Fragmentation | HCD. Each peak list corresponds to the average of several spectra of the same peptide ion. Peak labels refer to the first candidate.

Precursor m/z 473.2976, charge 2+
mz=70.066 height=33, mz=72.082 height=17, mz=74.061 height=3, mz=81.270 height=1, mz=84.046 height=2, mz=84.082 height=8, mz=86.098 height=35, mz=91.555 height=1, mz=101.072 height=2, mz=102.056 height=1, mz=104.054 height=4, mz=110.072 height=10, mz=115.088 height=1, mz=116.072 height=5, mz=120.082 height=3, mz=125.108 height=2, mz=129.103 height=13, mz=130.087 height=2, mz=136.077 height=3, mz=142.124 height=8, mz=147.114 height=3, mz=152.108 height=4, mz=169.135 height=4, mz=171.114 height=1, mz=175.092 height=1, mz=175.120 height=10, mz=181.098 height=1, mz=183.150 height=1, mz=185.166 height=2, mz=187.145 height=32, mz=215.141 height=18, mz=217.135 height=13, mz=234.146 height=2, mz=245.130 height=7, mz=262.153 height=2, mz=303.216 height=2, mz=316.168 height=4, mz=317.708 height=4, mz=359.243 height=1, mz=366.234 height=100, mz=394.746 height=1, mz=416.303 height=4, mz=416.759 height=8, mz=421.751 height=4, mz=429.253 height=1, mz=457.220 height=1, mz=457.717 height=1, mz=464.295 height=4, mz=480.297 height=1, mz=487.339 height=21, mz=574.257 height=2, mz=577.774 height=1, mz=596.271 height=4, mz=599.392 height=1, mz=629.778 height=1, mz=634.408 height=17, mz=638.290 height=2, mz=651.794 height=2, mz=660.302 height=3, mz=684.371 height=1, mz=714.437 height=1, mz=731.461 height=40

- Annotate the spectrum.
  175.120 = y1; 303.216 = y2; 416.303 = y3; 487.339 = y4; 634.408 = y5; 317.708 = y5^2+; 731.461 = y6; 366.234 = y6^2+; 416.759 = y7^2+; 215.141 = b2; 714.437 = y6-NH3; 187.145 = a2; 464.295 = parent-H2O^2+; 217.135 = int. PF-CO; 245.130 = int. PF; 316.168 = int. PFA; 429.253 = int. PFAL; 70.066 = P immonium; 74.061 = T immonium; 84.082 = K-NH3 immonium; 86.098 = L/I immonium; 120.082 = F immonium

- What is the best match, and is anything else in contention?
  LTPFALKR
Assignment confidence: 99%
Not ruled out: none close

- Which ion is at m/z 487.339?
  That's y4 at m/z 487.339, in other words the last 4 residues (ALKR), charge 1+.